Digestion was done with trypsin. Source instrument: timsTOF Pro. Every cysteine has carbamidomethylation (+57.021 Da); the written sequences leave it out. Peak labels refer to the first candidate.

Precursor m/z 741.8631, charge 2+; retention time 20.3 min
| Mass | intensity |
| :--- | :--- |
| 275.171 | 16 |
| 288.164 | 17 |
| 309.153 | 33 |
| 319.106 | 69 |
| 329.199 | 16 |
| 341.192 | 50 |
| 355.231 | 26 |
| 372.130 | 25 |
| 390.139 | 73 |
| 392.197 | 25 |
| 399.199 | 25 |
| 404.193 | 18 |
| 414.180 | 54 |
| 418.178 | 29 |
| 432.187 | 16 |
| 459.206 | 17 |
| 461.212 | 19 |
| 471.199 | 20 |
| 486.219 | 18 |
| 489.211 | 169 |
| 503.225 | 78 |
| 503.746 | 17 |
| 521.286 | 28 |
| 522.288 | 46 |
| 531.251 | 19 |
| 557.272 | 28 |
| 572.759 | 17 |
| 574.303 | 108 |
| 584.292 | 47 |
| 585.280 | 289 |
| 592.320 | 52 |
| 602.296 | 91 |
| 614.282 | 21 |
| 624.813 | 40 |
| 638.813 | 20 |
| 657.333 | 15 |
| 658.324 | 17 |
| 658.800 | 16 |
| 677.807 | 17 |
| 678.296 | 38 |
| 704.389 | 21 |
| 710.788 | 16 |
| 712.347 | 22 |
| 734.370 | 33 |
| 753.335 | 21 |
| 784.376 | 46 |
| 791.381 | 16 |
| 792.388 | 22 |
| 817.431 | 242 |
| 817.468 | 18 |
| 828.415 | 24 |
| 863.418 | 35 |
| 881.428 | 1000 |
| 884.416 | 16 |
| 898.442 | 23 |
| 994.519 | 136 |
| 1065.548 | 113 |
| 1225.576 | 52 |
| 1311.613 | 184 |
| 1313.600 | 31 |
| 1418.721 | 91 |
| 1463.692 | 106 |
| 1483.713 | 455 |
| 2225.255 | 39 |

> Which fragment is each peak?
341.192 [y3 +HGK], 585.280 [y5 +PM[+15.9949]], 784.376 [y7 +QA], 881.428 [y8 +P], 994.519 [y9 +L], 1065.548 [y10 +A], 1225.576 [y11 +C], 418.178 [b4], 489.211 [b5 +A], 602.296 [b6 +L], 898.442 [b9 +PQA], 521.286 [y5-CH4SO], 592.320 [y6-CH4SO], 817.431 [y8-CH4SO], 471.199 [b5-H2O], 574.303 [a6], 319.106 [int. SCA], 678.296 [int. PQAPM[+15.9949]H]

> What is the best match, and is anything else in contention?
  AVSCALPQAPM[+15.9949]HGK [secure, 99%]

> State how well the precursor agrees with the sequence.
The calculated m/z comes out at 741.8632, for an error of -0.2 ppm.

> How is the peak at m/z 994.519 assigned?
m/z 994.519 is y9: the last 9 residues (LPQAPMHGK), charge 1+.

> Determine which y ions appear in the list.
y3, y5, y7, y8, y9, y10 and y11.